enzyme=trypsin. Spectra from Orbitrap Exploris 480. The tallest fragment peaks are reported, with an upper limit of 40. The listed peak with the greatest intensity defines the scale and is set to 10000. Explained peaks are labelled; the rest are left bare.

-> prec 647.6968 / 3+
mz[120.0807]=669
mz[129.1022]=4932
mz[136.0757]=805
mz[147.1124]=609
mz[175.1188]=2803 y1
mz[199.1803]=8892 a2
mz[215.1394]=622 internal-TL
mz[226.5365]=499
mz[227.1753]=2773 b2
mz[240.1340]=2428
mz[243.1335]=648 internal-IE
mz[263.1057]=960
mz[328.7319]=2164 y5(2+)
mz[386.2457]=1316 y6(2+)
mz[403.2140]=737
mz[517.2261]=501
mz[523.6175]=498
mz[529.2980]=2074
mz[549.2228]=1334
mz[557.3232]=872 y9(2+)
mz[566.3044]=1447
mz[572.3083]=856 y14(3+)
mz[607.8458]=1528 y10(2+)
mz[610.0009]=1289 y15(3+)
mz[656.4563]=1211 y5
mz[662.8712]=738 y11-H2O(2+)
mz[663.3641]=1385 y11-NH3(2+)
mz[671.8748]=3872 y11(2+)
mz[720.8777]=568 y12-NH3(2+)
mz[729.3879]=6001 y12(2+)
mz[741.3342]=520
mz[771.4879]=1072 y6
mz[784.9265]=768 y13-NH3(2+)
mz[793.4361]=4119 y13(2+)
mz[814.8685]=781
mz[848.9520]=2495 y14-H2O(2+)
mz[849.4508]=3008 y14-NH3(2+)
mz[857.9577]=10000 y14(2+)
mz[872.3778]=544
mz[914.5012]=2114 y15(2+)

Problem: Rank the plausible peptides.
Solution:
  IIEKDQTLNDDILVRR (prob. 99%)